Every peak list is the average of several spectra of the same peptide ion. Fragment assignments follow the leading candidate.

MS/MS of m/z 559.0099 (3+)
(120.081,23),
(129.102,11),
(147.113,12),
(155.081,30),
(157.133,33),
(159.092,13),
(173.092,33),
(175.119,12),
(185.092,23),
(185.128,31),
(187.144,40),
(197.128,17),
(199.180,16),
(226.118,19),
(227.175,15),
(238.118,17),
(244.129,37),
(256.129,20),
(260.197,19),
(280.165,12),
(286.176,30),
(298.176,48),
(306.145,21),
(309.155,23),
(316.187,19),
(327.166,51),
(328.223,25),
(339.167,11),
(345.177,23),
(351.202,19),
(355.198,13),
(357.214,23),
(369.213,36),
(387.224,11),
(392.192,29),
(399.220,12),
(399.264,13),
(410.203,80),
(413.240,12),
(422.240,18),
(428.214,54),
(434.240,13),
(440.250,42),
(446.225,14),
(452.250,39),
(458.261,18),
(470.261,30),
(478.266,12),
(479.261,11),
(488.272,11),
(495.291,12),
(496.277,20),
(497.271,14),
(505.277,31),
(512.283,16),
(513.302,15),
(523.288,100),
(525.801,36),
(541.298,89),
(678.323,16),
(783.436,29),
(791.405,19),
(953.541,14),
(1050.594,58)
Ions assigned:
mz,ion
129.10,y1-H2O
147.11,y1
157.13,a2
185.13,b2
260.20,y2
286.18,b3
328.22,int TLL
355.20,y6-NH3++
357.21,y3-H2O
399.26,b4
440.25,y8-NH3++
479.26,int IHDL
512.28,y4
525.80,y10++
783.44,y7
953.54,y9
1050.59,y10
Sequences that fit:
* IATLLLPGIGTIHDLK (almost certain, 99%)
PTMs: none
Chemical formula: C78H135N19O21
Theoretical neutral mass: 1674.0080 Da
Cleavages seen: 9 of 15
From protein: 4-hydroxy-2-oxovalerate aldolase (mhpE, P51020)
Protein's organism: Escherichia coli

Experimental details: The sample was sourced from Escherichia coli. Fragmented by HCD.